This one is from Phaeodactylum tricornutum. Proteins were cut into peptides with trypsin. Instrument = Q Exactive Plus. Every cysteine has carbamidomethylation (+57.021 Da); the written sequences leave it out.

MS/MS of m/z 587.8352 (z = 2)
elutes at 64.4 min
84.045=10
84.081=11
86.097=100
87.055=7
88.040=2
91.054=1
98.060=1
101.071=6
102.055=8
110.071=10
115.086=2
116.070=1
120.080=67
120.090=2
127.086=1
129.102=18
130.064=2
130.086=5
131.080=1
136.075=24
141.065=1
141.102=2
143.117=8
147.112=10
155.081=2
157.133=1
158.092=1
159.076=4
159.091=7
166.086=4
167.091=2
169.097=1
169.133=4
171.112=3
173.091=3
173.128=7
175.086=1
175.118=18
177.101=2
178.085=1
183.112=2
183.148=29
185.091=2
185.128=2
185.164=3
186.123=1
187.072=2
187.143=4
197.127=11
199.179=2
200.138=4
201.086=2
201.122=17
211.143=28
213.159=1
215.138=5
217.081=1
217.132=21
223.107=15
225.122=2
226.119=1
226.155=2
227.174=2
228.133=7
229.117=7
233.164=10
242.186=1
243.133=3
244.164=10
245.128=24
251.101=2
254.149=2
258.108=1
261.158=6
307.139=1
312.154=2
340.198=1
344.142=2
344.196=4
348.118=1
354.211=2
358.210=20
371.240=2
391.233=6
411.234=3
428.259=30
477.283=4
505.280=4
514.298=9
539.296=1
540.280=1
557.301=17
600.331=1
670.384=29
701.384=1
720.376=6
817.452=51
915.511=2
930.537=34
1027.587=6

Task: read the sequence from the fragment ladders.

From precursor m/z 587.8352 and charge 2+, the neutral mass comes to 1173.656 Da.

y series, read from the C-terminus, starting from water plus a proton (19.018):
y1 175.118: +156.100 = R
y3 371.240: +196.122 = a gap (could be P + V, in either order)
y4 428.259: +57.019 = G
y5 557.301: +129.042 = E
y6 670.384: +113.083 = L/I
y7 817.452: +147.068 = F
y8 930.537: +113.085 = L/I
y9 1027.587: +97.050 = P
Spacing between the final y ion and MH+: 147.08 = F

Starting from a proton (1.007), the b series reads from the N-terminus:
b2 245.128: +244.121 = a gap (could be F + P, or L/I + M, in either order)
b3 358.210: +113.082 = L/I
b4 505.280: +147.070 = F

Together the steps give FPLFLEG<gap 196.122>R, with each open stretch written as its mass. L stands for leucine or isoleucine, which have the same mass.

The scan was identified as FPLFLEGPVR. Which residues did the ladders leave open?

PV weighs 196.121, for the gap of 196.122.
The peptide's calculated mass is 1173.655 Da.

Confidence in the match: almost certain, 99%
Annotation:
ion	m/z
imm. E-18	84.045
imm. L/I	86.097
imm. E	102.055
imm. F	120.080
internal-GP-28	127.086
internal-GP	155.081
y1-17	158.092
internal-EG-28	159.076
internal-PV-28	169.133
y1	175.118
internal-PL-28	183.148
internal-EG	187.072
internal-PV	197.127
internal-PL	211.143
internal-LE-28	215.138
a2	217.132
internal-LE-18	225.122
internal-LF-28	233.164
internal-LE	243.133
b2	245.128
internal-GPV	254.149
internal-LF	261.158
b3-18	340.198
y3-17	354.211
b3	358.210
y3	371.240
y4-17	411.234
y4	428.259
a4	477.283
b4	505.280
y9(2+)	514.298
y5-18	539.296
y5-17	540.280
y5	557.301
y6	670.384
y7	817.452
y8	930.537
y9	1027.587